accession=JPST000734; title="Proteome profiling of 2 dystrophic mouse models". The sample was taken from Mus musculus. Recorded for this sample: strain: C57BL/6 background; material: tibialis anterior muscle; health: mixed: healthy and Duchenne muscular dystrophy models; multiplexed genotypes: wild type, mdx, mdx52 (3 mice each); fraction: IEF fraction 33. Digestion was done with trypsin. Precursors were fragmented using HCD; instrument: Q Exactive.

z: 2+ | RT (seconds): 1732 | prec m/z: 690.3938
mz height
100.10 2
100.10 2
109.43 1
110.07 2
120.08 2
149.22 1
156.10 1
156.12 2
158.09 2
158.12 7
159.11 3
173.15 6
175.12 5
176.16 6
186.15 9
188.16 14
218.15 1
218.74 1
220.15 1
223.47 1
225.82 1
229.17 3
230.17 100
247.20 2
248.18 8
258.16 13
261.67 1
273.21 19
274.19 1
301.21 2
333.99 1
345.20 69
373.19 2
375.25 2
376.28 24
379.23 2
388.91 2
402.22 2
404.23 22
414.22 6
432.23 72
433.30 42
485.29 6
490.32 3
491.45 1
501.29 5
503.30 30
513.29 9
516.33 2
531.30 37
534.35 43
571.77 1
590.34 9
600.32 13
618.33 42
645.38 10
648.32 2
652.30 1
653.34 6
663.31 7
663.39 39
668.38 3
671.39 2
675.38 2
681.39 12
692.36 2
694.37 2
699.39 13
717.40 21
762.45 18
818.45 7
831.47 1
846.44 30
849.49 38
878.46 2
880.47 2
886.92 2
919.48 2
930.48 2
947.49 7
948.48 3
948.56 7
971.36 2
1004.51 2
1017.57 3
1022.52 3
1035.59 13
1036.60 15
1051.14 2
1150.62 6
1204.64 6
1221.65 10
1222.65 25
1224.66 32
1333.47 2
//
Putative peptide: (tmt)-DSVSVETGK(tmt)
Certainty: 0.99
Lower-ranked matches: none in contention
Modifications: a TMT 6/10/11-plex tag on the N-terminus and a TMT 6/10/11-plex tag on K9
Chemical formula: C53[13C]8H104N12[15N]2O21
Mass error: +1.5 ppm
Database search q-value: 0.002
Protein match: Myosin-binding protein C, fast-type (Mybpc2, Q5XKE0)
Location: 55-63
Protein's organism: Mus musculus
Specificity: one end was not made by the enzyme
Order taken from the database: none
Annotation: 376.28 (y_1+); 433.30 (y_2+); 534.35 (y_3+); 663.39 (y_4+); 762.45 (y_5+); 849.49 (y_6+); 948.56 (y_7+); 1035.59 (y_8+); 345.20 (b_1+); 432.23 (b_2+); 531.30 (b_3+); 618.33 (b_4+); 717.40 (b_5+); 846.44 (b_6+); 947.49 (b_7+); 1004.51 (b_8+); 516.33 (y_3-H2O+); 645.38 (y_4-H2O+); 831.47 (y_6-H2O+); 1017.57 (y_8-H2O+); 414.22 (b_2-H2O+); 513.29 (b_3-H2O+); 600.32 (b_4-H2O+); 699.39 (b_5-H2O+); 404.23 (a_2+); 503.30 (a_3+); 590.34 (a_4+); 818.45 (a_6+); 681.39 (precursor-H2O++); 230.17 (whole tag); 1036.60 (y_8+ 13C)